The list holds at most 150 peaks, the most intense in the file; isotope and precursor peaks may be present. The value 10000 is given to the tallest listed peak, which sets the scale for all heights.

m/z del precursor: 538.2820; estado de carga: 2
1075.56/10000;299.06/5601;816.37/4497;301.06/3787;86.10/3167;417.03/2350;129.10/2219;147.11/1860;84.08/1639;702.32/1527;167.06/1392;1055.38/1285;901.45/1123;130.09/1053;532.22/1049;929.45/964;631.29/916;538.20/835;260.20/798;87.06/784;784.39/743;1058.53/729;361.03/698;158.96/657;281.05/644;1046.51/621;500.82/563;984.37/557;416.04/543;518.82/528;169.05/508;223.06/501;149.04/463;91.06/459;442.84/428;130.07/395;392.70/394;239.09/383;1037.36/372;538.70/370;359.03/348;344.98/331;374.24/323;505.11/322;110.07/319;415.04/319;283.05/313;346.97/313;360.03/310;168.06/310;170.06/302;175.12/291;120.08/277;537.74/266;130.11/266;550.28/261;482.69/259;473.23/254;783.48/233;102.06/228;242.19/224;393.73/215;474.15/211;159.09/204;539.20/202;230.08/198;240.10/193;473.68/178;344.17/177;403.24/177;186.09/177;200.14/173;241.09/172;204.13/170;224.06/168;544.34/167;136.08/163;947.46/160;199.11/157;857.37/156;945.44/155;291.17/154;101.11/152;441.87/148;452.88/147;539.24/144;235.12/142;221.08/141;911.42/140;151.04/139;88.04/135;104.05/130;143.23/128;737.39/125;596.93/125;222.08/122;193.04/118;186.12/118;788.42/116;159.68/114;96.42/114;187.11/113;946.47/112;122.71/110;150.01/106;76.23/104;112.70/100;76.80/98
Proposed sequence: MREDVANLK [0.99]
Molecular formula: C44H78N14O15S | Calculated mass: 1074.5492 Da | Precursor error: +0.2 ppm | Intensity explained: 47%
Matched peaks: parent = 1075.56, b7 = 816.37, imm. L/I = 86.10, y1-H2O = 129.10, y1 = 147.11, imm. K-NH3 = 84.08, b6 = 702.32, a8 = 901.45, y1-NH3 = 130.09, b4 = 532.22, b8 = 929.45, b5 = 631.29, y2 = 260.20, imm. N = 87.06, y3 = 374.24, y1-H2O M+1 = 130.11, imm. E = 102.06, y2-H2O = 242.19, y5 = 544.34, imm. K = 101.11, imm. D = 88.04, imm. M = 104.05, y7 = 788.42

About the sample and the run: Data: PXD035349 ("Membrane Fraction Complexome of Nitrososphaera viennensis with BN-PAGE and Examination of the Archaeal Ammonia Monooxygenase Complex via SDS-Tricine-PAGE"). Sample from Nitrososphaera viennensis EN76. The sample: strain: EN76; material: membrane fraction; medium: freshwater medium with ammonium chloride and pyruvate; setting: continuous bioreactor culture; extract: n-dodecyl-beta-D-maltoside solubilised membrane proteins, gel bands. The peptides result from digestion with trypsin. Run on Q Exactive HF. Multiply charged fragments may be listed at their singly charged m/z, since the data were charge-deconvoluted.